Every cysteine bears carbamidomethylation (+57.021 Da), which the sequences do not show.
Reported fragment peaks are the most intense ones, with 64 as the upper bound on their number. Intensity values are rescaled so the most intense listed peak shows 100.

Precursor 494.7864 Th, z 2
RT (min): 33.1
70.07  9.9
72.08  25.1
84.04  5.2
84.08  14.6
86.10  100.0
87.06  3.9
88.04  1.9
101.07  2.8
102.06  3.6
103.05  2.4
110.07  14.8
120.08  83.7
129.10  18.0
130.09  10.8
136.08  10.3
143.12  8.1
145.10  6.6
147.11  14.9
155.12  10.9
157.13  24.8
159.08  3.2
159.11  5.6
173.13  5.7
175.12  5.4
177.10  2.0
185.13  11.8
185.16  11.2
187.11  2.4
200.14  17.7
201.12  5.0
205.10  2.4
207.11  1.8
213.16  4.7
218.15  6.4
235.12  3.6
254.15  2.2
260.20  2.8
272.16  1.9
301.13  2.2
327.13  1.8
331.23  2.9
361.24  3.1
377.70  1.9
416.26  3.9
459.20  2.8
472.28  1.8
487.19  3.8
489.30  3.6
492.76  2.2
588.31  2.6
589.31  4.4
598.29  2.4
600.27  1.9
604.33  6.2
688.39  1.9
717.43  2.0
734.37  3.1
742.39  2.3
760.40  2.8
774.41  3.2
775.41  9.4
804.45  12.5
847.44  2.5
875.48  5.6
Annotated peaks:
147.11  y1 +K
260.20  y2 +L
361.24  y3 +T
489.30  y4 +Q
604.33  y5 +D
804.45  y7 +SL
875.48  y8 +A
185.13  b2 +LA
272.16  b3 +S
129.10  y1-18
130.09  y1-17
472.28  y4-17
254.15  b3-18
157.13  a2
84.04  Imm-Q-17
84.08  Imm-K-17
86.10  Imm-L/I
88.04  Imm-D
101.07  Imm-Q
Call: LASLDQTLK
Estimated confidence: 99%
Molecular formula: C43H77N11O15 | Monoisotopic mass: 987.5601 Da | Mass error: -1.8 ppm | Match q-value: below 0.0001 | From protein: t-SNARE coiled-coil homology domain-containing protein (PTTT1_LOCUS22175, A0A8J9X4N2) | Residues: 76-84 | Observed mass: 987.558 Da

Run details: The sample was taken from Phaeodactylum tricornutum. Conditions of this sample: material: cells. Protease: trypsin. Spectrometer: Q Exactive Plus.